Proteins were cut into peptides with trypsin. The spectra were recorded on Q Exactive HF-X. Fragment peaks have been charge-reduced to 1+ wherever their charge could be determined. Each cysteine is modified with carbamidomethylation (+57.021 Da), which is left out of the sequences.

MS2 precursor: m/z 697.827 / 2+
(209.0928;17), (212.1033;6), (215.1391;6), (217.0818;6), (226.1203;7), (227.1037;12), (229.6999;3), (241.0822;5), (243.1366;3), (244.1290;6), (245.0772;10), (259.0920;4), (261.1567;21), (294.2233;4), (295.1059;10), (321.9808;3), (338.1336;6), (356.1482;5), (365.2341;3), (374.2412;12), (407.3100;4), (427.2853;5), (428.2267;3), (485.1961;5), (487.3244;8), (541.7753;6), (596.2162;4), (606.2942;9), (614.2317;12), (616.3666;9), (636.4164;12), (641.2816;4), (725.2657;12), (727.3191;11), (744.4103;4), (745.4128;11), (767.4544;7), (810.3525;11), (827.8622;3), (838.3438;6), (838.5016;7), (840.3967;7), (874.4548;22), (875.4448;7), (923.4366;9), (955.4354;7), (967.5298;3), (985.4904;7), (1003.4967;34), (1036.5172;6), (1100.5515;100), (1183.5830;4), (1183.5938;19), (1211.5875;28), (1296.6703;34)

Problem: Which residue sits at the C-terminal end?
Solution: K = lysine.

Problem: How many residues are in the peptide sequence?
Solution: Residues: 11.

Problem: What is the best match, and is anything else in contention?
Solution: LT(ph)PEEEEILNK
Confidence: near certain

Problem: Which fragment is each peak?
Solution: 1100.5515 y9, 1003.4967 y8, 874.4548 y7, 261.1567 y2, 209.0928 int(PE-H2O), 614.2317 int(PEEEE), 227.1037 int(PE), 374.2412 y3, 810.3525 b7-H3PO4, 727.3191 int(PEEEEI), 745.4128 y6, 295.1059 b2, 923.4366 b8-H3PO4, 616.3666 y5, 487.3244 y4, 985.4904 y8-H2O, 244.1290 y2-NH3, 541.7753 y9-H2O(2+), 338.1336 int(PEE-H2O), 1036.5172 b9-H3PO4, 215.1391 int(EI-CO), 356.1482 int(PEE), 241.0822 int(EE-H2O), 1183.5830 y10-H3PO4, 259.0920 int(EE), 641.2816 y10(2+), 243.1366 int(EI)